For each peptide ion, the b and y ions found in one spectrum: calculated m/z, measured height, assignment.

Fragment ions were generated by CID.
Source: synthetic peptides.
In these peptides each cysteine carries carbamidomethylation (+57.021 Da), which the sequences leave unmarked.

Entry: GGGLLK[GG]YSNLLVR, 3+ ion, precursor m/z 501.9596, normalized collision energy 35
175.12 <4> y1 / 250.68 <2> y4^2+ / 274.19 <17> y2 / 285.16 <13> b4 / 307.70 <3> y5^2+ /
320.69 <1> b6^2+ / 351.22 <5> y6^2+ / 387.27 <55> y3 / 398.24 <20> b5 / 402.22 <3> b7^2+ /
432.75 <36> y7^2+ / 445.74 <8> b8^2+ / 553.82 <46> y8^2+ / 559.30 <28> b10^2+ / 610.36 <100> y9^2+ /
614.40 <19> y5 / 615.85 <10> b11^2+ / 640.38 <19> b6 / 665.38 <2> b12^2+ / 666.90 <4> y10^2+ /
695.41 <8> y11^2+ / 701.43 <9> y6 / 803.44 <7> b7 / 864.49 <3> y7 / 890.47 <3> b8 /
1004.52 <2> b9

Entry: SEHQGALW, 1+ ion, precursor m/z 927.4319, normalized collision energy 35
318.18 <2> y2 / 354.14 <2> b3 / 482.20 <12> b4 / 539.22 <6> b5 / 574.30 <9> y5 /
610.26 <41> b6 / 711.36 <28> y6 / 723.34 <100> b7

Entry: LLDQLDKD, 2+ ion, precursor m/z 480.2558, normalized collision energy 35
227.18 <26> b2 / 262.14 <8> y2 / 342.20 <8> b3 / 367.17 <3> y6^2+ / 377.17 <11> y3 /
413.74 <5> b7^2+ / 423.71 <11> y7^2+ / 470.26 <12> b4 / 490.25 <6> y4 / 583.34 <9> b5 /
618.31 <8> y5 / 698.37 <17> b6 / 733.34 <100> y6 / 826.47 <9> b7 / 846.42 <8> y7

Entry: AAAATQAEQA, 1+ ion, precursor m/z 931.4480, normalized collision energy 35
347.16 <2> y3 / 386.20 <2> b5 / 514.26 <9> b6 / 546.25 <8> y5 / 585.30 <21> b7 /
647.30 <12> y6 / 714.34 <60> b8 / 718.34 <7> y7 / 789.37 <16> y8 / 842.40 <100> b9 /
860.41 <6> y9

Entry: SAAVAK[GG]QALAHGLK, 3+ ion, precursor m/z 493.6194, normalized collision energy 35
159.08 <8> b2 / 230.11 <9> b3 / 317.22 <1> y3 / 319.70 <1> y6^2+ / 329.18 <5> b4 /
355.22 <2> y7^2+ / 400.22 <2> b5 / 419.25 <2> y8^2+ / 454.28 <2> y4 / 525.31 <4> y5 /
540.32 <9> y9^2+ / 575.84 <33> y10^2+ / 625.37 <33> y11^2+ / 638.40 <4> y6 / 642.36 <1> b6 /
660.89 <100> y12^2+ / 666.87 <1> b13^2+ / 696.41 <5> y13^2+ / 709.44 <2> y7

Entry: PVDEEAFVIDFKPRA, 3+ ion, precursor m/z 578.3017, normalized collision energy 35
197.13 <3> b2 / 309.69 <6> y5^2+ / 312.16 <3> b3 / 343.21 <9> y3 / 367.20 <4> y6^2+ /
423.75 <5> y7^2+ / 441.20 <4> b4 / 471.30 <4> y4 / 473.28 <3> y8^2+ / 546.81 <3> y9^2+ /
570.24 <10> b5 / 618.37 <9> y5 / 641.28 <3> b6 / 646.85 <5> y11^2+ / 695.85 <1> b12^2+ /
711.37 <10> y12^2+ / 733.40 <13> y6 / 744.37 <2> b13^2+ / 768.89 <100> y13^2+ / 788.35 <6> b7 /
818.42 <23> y14^2+ / 846.48 <8> y7 / 887.41 <4> b8 / 945.55 <3> y8 / 1115.53 <1> b10

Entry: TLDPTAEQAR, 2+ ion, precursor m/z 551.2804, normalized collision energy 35
175.12 <5> y1 / 215.14 <20> b2 / 246.16 <4> y2 / 330.17 <42> b3 / 338.17 <2> y6^2+ /
374.21 <5> y3 / 386.70 <37> y7^2+ / 427.22 <3> b4 / 444.21 <58> y8^2+ / 500.76 <4> y9^2+ /
503.26 <19> y4 / 528.27 <10> b5 / 574.29 <6> y5 / 599.30 <7> b6 / 675.34 <5> y6 /
728.35 <3> b7 / 772.39 <100> y7 / 856.40 <4> b8 / 887.42 <97> y8 / 927.44 <6> b9

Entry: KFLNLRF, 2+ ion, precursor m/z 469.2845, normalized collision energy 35
166.09 <2> y1 / 276.17 <7> b2 / 322.19 <5> y2 / 386.75 <19> b6^2+ / 389.25 <4> b3 /
405.24 <1> y6^2+ / 435.27 <6> y3 / 549.31 <22> y4 / 662.40 <72> y5 / 772.48 <2> b6 /
809.47 <100> y6

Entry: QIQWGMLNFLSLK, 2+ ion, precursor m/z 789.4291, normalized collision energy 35
242.15 <7> b2 / 260.20 <4> y2 / 347.23 <25> y3 / 361.22 <4> y6^2+ / 370.21 <11> b3 /
460.31 <14> y4 / 556.29 <14> b4 / 604.83 <11> y10^2+ / 607.38 <21> y5 / 613.31 <11> b5 /
668.86 <36> y11^2+ / 721.42 <50> y6 / 725.40 <54> y12^2+ / 744.35 <46> b6 / 834.51 <61> y7 /
857.43 <7> b7 / 965.55 <25> y8 / 971.48 <7> b8 / 1022.57 <100> y9 / 1118.55 <7> b9 /
1208.65 <61> y10 / 1231.63 <14> b10 / 1318.66 <7> b11 / 1336.71 <32> y11 / 1431.75 <11> b12

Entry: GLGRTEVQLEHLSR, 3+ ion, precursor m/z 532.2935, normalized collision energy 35
171.11 <3> b2 / 175.12 <5> y1 / 228.13 <4> b3 / 243.15 <4> b5^2+ / 256.65 <35> y4^2+ /
262.15 <20> y2 / 307.67 <2> b6^2+ / 321.17 <7> y5^2+ / 357.20 <10> b7^2+ / 375.24 <38> y3 /
377.71 <20> y6^2+ / 384.24 <6> b4 / 421.23 <28> b8^2+ / 441.74 <8> y7^2+ / 477.77 <19> b9^2+ /
485.28 <6> b5 / 491.28 <24> y8^2+ / 512.29 <100> y4 / 542.29 <4> b10^2+ / 606.32 <6> y10^2+ /
610.82 <28> b11^2+ / 614.33 <35> b6 / 641.34 <78> y5 / 667.36 <22> b12^2+ / 684.37 <3> y11^2+ /
710.88 <6> b13^2+ / 713.39 <81> b7 / 754.42 <55> y6 / 769.43 <2> y13^2+ / 841.45 <36> b8 /
882.48 <10> y7 / 954.54 <10> b9 / 981.55 <1> y8 / 1083.58 <18> b10

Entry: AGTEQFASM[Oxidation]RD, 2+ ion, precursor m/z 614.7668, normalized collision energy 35
230.11 <3> b3 / 290.15 <14> y2 / 359.16 <18> b4 / 435.69 <8> y7^2+ / 437.18 <17> y3 /
487.21 <19> b5 / 500.21 <15> y8^2+ / 524.21 <100> y4 / 548.25 <73> b10^2+ / 550.74 <33> y9^2+ /
579.25 <21> y10^2+ / 595.25 <60> y5 / 634.28 <22> b6 / 705.32 <30> b7 / 742.32 <69> y6 /
792.35 <2> b8 / 870.38 <45> y7 / 939.39 <7> b9 / 999.42 <4> y8

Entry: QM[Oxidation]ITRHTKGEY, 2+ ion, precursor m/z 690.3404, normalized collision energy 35
490.23 <6> b4 / 496.24 <25> y4 / 506.77 <34> b8^2+ / 535.28 <12> b9^2+ / 552.79 <3> y9^2+ /
597.29 <12> y5 / 599.80 <100> b10^2+ / 626.31 <9> y10^2+ / 646.33 <12> b5 / 734.35 <9> y6 /
783.39 <9> b6 / 884.44 <12> b7 / 890.45 <6> y7 / 991.50 <9> y8 / 1104.58 <9> y9

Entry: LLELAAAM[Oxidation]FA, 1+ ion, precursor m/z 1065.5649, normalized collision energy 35
384.16 <2> y3 / 526.23 <5> y5 / 540.34 <3> b5 / 597.27 <7> y6 / 611.38 <11> b6 /
682.41 <21> b7 / 710.35 <6> y7 / 829.45 <59> b8 / 839.40 <6> y8 / 952.48 <3> y9 /
976.52 <100> b9

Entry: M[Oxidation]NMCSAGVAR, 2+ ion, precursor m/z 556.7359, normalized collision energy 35
175.12 <11> y1 / 246.16 <91> y2 / 262.09 <6> b2 / 280.66 <3> y6^2+ / 345.22 <13> y3 /
360.68 <2> y7^2+ / 393.13 <32> b3 / 402.25 <70> y4 / 426.20 <2> y8^2+ / 473.28 <43> y5 /
483.22 <1> y9^2+ / 560.32 <6> y6 / 640.19 <5> b5 / 711.23 <8> b6 / 720.35 <100> y7 /
768.25 <3> b7 / 851.39 <6> y8 / 867.32 <92> b8 / 938.35 <9> b9 / 965.43 <2> y9